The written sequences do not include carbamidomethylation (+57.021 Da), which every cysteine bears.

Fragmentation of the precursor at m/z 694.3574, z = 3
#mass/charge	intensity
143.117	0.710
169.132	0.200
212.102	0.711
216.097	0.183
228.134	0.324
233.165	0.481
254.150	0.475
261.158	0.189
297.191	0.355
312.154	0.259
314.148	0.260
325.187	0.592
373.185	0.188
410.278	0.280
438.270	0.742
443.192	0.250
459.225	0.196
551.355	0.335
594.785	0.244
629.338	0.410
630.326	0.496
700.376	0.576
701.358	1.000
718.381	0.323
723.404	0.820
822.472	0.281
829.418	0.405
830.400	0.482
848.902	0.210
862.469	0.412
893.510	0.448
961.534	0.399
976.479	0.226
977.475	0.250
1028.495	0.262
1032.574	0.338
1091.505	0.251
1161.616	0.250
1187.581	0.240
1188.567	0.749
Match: PGGLLLGDVAPNFEAN[Ammonia-loss]TTVGR (70%) or something unlisted (30%)
Neutral mass: 2080.050 Da
Fragment assignments: 212.102 = b3; 228.134 = internal-GGL; 297.191 = a4; 325.187 = b4; 410.278 = a5; 438.270 = b5; 551.355 = b6; 594.785 = y11++; 630.326 = y6; 701.358 = y7; 723.404 = b8; 822.472 = b9; 830.400 = y8; 893.510 = b10; 977.475 = y9; 1091.505 = y10; 1188.567 = y11

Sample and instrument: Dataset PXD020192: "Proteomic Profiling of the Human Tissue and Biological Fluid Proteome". Organism(s): Homo sapiens. Peptides were produced with trypsin as the protease. For these measurements the instrument was Q Exactive HF and fragmentation was done by HCD.